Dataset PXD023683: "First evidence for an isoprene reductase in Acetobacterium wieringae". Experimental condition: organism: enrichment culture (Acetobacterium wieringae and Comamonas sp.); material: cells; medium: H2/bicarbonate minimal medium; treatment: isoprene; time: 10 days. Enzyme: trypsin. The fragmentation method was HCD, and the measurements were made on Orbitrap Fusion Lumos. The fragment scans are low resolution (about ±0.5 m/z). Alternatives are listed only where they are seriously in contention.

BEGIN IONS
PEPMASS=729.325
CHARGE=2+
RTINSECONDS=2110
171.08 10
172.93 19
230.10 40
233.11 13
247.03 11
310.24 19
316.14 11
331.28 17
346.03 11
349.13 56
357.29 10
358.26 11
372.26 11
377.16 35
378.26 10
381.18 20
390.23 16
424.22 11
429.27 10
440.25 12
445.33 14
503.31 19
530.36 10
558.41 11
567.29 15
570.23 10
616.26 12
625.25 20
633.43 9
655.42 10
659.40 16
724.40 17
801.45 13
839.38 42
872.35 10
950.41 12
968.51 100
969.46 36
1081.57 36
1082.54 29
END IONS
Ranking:
* DGGFIEDVDEAYK - 0.99
PTMs: none; Molecular formula: C64H92N14O25; Theoretical neutral mass: 1456.6358 Da; Measured neutral mass: 1456.635 Da; Residues whose order the peaks leave open: D1-G2, D9-E10, Y12-K13
Peak labels:
y2 310.24
y3 381.18
y5 625.25
y6 724.40
y7 839.38
y8 968.51
y9 1081.57
b2 172.93
b3 230.10
b4 377.16
y8-H2O 950.41
a4 349.13
b4 13C 378.26
y8 13C 969.46
y9 13C 1082.54